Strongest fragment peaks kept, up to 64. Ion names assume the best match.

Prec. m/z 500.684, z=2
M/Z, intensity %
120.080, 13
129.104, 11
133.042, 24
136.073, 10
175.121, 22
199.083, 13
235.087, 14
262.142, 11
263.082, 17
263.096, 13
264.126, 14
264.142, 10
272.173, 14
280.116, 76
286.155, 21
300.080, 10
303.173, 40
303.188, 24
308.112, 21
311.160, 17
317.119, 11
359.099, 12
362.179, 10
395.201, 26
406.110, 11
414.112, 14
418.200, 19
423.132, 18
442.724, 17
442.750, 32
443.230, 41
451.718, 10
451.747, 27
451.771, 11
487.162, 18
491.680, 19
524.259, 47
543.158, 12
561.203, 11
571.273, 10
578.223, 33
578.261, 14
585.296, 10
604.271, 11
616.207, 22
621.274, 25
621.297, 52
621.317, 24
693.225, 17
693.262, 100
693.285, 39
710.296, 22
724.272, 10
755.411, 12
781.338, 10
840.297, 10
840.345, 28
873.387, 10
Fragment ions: 175.121 (y1), 303.173 (y2), 418.200 (y3), 693.262 (y5), 840.345 (y6), 308.112 (b2), 423.132 (b3), 286.155 (y2-NH3), 561.203 (y4-NH3), 133.042 (a1), 280.116 (a2), 491.680 (parent-H2O 2+), 120.080 (F immonium)
Match: C[Carbamidomethyl]FDC[Carbamidomethyl]DQR
Confidence: 99%
Molecular formula: C38H57N13O15S2; Share of listed intensity explained: 34%; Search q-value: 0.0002; Protein's organism: Homo sapiens; Neutral mass: 999.353 Da

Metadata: The sample comes from Homo sapiens. Digestion of the proteins employed trypsin. The spectra were recorded on TripleTOF 5600.